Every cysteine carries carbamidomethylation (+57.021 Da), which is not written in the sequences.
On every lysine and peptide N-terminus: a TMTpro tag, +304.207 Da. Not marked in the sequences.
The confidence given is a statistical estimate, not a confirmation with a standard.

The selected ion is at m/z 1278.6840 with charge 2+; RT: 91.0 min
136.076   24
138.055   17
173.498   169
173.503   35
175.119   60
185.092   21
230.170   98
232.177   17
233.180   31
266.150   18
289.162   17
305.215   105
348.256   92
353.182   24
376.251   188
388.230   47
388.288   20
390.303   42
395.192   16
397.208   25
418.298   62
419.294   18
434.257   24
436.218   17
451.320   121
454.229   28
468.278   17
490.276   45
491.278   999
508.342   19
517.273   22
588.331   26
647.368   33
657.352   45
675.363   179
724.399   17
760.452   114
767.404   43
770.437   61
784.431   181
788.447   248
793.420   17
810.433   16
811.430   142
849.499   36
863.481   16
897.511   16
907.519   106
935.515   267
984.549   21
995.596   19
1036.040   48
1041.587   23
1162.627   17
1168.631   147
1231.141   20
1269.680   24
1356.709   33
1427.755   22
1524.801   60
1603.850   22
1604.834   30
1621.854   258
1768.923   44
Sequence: ADPSLFPPASTPSSLPGLEVNR
Estimated confidence: high, 99%
PTMs: only the fixed ones
Elemental formula: C108[13C]7H183N27[15N]2O36
Theoretical neutral mass: 2555.3556 Da
Explained intensity: 79%
Bonds covered: 18 of 21
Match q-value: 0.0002
Protein's organism: Rattus norvegicus
Precursor neutral mass: 2555.353 Da
Stretches of unproven order: P12-S13, P16-L18
What each peak is:
- b2, 491.278
- b6, 935.515
- y16, 1621.854
- b5, 788.447
- b1, 376.251
- y7, 784.431
- b4, 675.363
- y11, 1168.631
- y16++, 811.430
- a5, 760.452
- a6, 907.519
- tag ion, 305.215
- a1, 348.256
- b5-H2O, 770.437
- y1, 175.119
- y15, 1524.801
- y3, 388.230
- b4-H2O, 657.352
- y17, 1768.923
- y7-NH3, 767.404
- a4, 647.368
- y13, 1356.709
- y16-NH3, 1604.834
- int(PPAST), 454.229
- b3, 588.331
- int(PGLE), 397.208
- y12, 1269.680
- int(PPAS), 353.182
- y4, 517.273
- y14, 1427.755
- y16-H2O, 1603.850
- int(PS), 185.092
- y9, 984.549
- int(PPA), 266.150
- y2, 289.162
- y8, 897.511

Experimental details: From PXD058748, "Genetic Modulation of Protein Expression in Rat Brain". Sample organism: Rattus norvegicus. Sample details: material: whole brain. The digest was prepared with trypsin. The instrument was Orbitrap Fusion, and the fragmentation method was HCD.